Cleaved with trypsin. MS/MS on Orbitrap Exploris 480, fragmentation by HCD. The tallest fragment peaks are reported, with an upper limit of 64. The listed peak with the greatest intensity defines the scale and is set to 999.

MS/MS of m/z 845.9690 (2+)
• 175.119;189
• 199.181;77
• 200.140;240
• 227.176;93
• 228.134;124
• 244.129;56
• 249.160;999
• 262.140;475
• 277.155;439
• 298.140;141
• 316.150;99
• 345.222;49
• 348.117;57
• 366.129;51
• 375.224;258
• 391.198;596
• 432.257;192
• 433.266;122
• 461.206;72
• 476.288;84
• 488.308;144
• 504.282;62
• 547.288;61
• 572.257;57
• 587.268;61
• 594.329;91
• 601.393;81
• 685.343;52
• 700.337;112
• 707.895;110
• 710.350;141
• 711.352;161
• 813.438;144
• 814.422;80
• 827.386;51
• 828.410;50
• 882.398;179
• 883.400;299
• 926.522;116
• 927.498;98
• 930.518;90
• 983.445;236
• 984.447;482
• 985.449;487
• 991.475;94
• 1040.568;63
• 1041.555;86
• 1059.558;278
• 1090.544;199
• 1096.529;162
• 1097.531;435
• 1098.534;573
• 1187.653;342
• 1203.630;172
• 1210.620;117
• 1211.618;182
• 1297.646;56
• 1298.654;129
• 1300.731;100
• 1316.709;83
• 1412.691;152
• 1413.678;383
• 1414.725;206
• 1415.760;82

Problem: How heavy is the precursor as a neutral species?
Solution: 1689.923 Da, found by subtracting 1.00728 from the m/z and multiplying the difference by 2.

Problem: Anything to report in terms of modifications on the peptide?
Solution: No.

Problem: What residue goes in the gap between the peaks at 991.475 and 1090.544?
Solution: The two peaks differ by 99.069; this matches valine (V), residue mass 99.068.

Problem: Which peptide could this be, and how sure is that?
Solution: YINIKEDDVLLIDK [confident]

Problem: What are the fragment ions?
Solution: 262.140: y2, 375.224: y3, 488.308: y4, 601.393: y5, 930.518: y8, 1059.558: y9, 1187.653: y10, 594.329: y10 2+, 1300.731: y11, 707.895: y12 2+, 277.155: b2, 391.198: b3, 504.282: b4, 991.475: b8, 1090.544: b9, 1203.630: b10, 1316.709: b11, 244.129: y2-H2O, 1041.555: y9-H2O, 249.160: a2, 476.288: a4, 199.181: LL-CO internal, 200.140: IN-CO internal, 227.176: LL internal, 228.134: IN internal

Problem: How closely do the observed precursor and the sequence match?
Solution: The calculated m/z is 845.9667, so the error is +2.7 ppm.

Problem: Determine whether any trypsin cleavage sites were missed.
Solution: Total missed: 1 (after K5).